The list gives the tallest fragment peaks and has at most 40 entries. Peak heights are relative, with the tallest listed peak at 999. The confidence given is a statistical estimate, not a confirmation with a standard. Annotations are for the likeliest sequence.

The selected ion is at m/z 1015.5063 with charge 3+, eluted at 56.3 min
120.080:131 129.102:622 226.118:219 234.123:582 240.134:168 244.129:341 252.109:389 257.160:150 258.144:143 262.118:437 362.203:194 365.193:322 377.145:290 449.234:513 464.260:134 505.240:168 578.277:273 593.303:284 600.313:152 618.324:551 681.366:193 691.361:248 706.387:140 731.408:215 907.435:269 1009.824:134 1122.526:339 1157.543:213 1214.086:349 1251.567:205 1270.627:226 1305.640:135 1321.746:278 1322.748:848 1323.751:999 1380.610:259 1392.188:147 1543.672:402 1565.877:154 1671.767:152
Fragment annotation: 120.080 Imm-F; 129.102 y1-H2O; 234.123 a2; 244.129 int. DK; 257.160 y2-H2O; 258.144 y2-NH3; 262.118 b2; 362.203 y3; 377.145 b3; 449.234 y4; 505.240 b4; 578.277 y5; 600.313 b5-H2O; 618.324 b5; 691.361 y6; 731.408 b6; 907.435 y8; 1009.824 precursor-NH3+++; 1122.526 y10; 1157.543 y19++; 1214.086 y20++; 1251.567 y11; 1270.627 y21++; 1380.610 y12; 1392.188 y23++; 1543.672 y13; 1671.767 y14
Assignment: NFDKILAEWKQKYEESQSELESSQK
Confidence: 0.99
Mods: none | Precursor mass error: +6.4 ppm | Bonds covered: 15 of 24

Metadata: Sample organism: Homo sapiens. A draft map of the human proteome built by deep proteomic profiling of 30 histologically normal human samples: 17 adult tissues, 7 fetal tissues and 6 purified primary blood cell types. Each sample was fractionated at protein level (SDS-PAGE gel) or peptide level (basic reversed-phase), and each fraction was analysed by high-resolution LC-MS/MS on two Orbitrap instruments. The protease here was trypsin. Fragmentation was done with HCD.